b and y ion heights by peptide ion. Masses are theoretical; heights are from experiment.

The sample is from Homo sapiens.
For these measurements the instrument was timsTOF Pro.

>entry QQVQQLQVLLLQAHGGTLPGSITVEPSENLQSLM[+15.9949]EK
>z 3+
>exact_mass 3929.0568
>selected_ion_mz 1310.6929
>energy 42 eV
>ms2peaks
(276.155 70) (y2)
(536.275 48) (y4)
(623.307 18) (y5)
(646.314 70) (y11^2)
(725.394 57) (b6)
(751.365 52) (y6)
(810.893 77) (y14^2)
(978.492 32) (y8)
(978.555 71) (b18^2)
(987.988 51) (y18^2)
(1065.605 14) (b9)
(1155.650 59) (b22^2)
(1178.689 67) (b10)
(1255.708 46) (b24^2)
(1291.620 53) (y11)
(1291.773 14) (b11)
(1320.153 49) (y25^2)
(1320.229 14) (b25^2)
(1376.695 41) (y26^2)
(1420.662 52) (y12)
(1433.237 100) (y27^2)
(1519.731 48) (y13)

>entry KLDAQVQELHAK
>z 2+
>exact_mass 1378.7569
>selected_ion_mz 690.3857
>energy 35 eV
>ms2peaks
(218.150 70) (y2)
(355.209 63) (y3)
(357.213 100) (b3)
(428.250 62) (b4)
(468.293 74) (y4)
(556.309 65) (b5)
(597.336 60) (y5)
(655.377 52) (b6)
(725.394 38) (y6)
(783.436 39) (b7)
(824.462 74) (y7)
(912.479 38) (b8)
(952.521 42) (y8)
(1023.558 25) (y9)
(1025.563 61) (b9)
(1138.585 34) (y10)
(1162.621 10) (b10)
(1251.669 33) (y11)

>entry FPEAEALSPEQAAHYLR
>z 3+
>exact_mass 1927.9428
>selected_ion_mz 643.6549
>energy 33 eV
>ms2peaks
(245.128 72) (b2)
(288.203 51) (y2)
(365.703 39) (y6^2)
(374.171 43) (b3)
(429.733 19) (y7^2)
(445.208 74) (b4)
(451.266 84) (y3)
(494.254 31) (y8^2)
(542.780 84) (y9^2)
(574.251 8) (b5)
(586.296 100) (y10^2)
(588.325 58) (y4)
(642.838 42) (y11^2)
(645.288 49) (b6)
(659.362 38) (y5)
(678.357 19) (y12^2)
(730.399 58) (y6)
(742.878 39) (y13^2)
(758.372 28) (b7)
(778.397 35) (y14^2)
(842.918 44) (y15^2)
(845.404 32) (b8)
(858.458 44) (y7)
(891.444 24) (y16^2)
(987.501 19) (y8)
(1071.499 8) (b10)
(1084.553 35) (y9)
(1171.585 22) (y10)
(1341.632 8) (b13)
(1355.707 41) (y12)

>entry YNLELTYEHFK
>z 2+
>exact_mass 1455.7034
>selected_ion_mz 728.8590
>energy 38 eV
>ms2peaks
(278.114 100) (b2)
(294.181 11) (y2)
(391.198 17) (b3)
(431.240 38) (y3)
(520.240 46) (b4)
(560.283 53) (y4)
(633.324 16) (b5)
(723.346 23) (y5)
(734.372 19) (b6)
(824.394 64) (y6)
(897.435 10) (b7)
(937.478 85) (y7)
(1026.478 9) (b8)
(1066.520 49) (y8)
(1163.537 4) (b9)
(1179.604 10) (y9)
(1293.647 16) (y10)
(1310.605 9) (b10)

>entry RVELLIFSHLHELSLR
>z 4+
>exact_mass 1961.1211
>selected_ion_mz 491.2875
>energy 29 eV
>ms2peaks
(377.714 77) (y6^2)
(385.219 15) (b3)
(434.256 95) (y7^2)
(488.319 39) (y4)
(498.303 74) (b4)
(502.785 100) (y8^2)
(546.301 76) (y9^2)
(611.388 69) (b5)
(617.362 45) (y5)
(619.836 35) (y10^2)
(724.472 71) (b6)
(754.421 81) (y6)
(867.505 34) (y7)
(958.572 54) (b8)

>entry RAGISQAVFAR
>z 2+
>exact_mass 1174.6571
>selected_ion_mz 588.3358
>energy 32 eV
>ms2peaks
(393.224 37) (y3)
(398.251 42) (b4)
(485.283 32) (b5)
(492.293 24) (y4)
(563.330 58) (y5)
(613.342 43) (b6)
(684.379 69) (b7)
(691.389 10) (y6)
(778.421 41) (y7)
(783.447 100) (b8)
(891.505 59) (y8)
(930.516 58) (b9)
(948.526 37) (y9)
(1001.553 28) (b10)
(1019.563 26) (y10)